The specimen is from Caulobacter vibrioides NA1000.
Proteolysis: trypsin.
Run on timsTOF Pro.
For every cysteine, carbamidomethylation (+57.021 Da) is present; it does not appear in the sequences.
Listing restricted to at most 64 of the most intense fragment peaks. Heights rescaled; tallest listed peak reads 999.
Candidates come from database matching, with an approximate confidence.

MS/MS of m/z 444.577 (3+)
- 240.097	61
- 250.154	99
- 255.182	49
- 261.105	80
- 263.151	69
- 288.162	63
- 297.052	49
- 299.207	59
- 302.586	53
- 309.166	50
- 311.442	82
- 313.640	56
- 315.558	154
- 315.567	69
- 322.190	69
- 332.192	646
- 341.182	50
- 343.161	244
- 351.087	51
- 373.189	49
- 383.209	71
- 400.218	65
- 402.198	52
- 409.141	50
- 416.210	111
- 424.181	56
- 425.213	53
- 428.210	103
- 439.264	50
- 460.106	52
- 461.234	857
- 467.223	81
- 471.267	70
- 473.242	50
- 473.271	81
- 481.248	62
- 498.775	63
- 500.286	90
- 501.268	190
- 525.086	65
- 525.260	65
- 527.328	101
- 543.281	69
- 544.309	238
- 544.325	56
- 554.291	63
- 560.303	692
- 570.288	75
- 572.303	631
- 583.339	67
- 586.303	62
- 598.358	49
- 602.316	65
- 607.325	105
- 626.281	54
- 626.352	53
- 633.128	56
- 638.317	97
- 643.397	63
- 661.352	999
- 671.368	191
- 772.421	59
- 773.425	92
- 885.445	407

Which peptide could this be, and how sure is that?
TKDGVAVTVEAGGK (99%)

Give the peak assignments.
332.192: y4, 343.161: internal DGVA, 400.218: internal KDGV, 402.198: b4, 461.234: y5, 473.271: a5, 501.268: b5, 543.281: y6-NH3, 544.309: a6, 554.291: b6-H2O, 560.303: y6, 572.303: b6, 607.325: y13-NH3(2+), 661.352: y7, 671.368: b7, 772.421: b8

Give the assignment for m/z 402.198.
m/z: 402.198 | Ion: b4 | Description: the first 4 residues (TKDG), charge 1+